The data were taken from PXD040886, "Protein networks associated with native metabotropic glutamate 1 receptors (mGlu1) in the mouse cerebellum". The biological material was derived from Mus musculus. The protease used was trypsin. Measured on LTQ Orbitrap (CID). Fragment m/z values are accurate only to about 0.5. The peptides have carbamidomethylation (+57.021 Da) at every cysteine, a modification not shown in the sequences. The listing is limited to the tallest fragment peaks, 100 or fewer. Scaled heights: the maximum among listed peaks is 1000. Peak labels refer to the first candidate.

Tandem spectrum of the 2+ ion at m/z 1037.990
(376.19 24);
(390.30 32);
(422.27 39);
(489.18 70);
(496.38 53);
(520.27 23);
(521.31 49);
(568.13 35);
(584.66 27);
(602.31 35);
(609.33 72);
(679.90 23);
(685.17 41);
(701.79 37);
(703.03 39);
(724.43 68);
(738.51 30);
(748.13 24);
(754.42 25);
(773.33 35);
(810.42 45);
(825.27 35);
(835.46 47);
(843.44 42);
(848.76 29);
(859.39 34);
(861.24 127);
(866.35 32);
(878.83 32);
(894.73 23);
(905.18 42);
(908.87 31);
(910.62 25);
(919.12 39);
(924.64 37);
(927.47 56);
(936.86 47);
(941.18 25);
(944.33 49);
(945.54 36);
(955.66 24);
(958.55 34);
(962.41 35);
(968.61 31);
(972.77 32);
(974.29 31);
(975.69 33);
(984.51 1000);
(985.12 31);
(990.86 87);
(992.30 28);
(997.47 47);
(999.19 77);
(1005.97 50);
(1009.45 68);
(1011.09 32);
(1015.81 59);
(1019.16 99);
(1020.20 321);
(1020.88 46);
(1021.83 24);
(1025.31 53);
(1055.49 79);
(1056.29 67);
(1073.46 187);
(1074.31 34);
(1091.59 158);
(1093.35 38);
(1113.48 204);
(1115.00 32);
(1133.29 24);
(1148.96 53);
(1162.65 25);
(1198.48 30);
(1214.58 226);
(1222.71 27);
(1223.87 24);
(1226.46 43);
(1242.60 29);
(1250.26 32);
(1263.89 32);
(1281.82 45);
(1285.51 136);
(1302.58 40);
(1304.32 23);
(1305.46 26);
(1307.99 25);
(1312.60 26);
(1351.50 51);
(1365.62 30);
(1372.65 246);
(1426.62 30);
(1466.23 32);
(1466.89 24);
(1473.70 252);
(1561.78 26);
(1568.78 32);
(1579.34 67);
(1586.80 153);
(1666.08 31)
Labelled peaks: y4 at 496.38, y5 +L at 609.33, y6 +D at 724.43, y8 +PY at 984.51, y9 +E at 1113.48, y10 +T at 1214.58, y11 +A at 1285.51, y12 +S at 1372.65, y13 +T at 1473.70, y14 +L at 1586.80, b3 +M(+15.99)NN at 376.19, b4 +I at 489.18, b5 +L at 602.31, b8 +TSA at 861.24, b9 +T at 962.41, b10 +E at 1091.59, y14-H2O at 1568.78, b7-NH3 at 773.33, b8-H2O at 843.44, b10-H2O at 1073.46, b14-H2O at 1561.78, b10-H2O M+1 at 1074.31
Candidates, best first: {"M(+15.99)NNILTSATEPYDLSFSR": "very strong"}
Modified residues: oxidation on M1
Chemical formula: C89H139N23O32S
Explained intensity: 50%
Protein: Protein shisa-6 (Shisa6, Q3UH99)
Residues: 296-313
Protein's organism: Mus musculus
Neutral mass: 2073.965 Da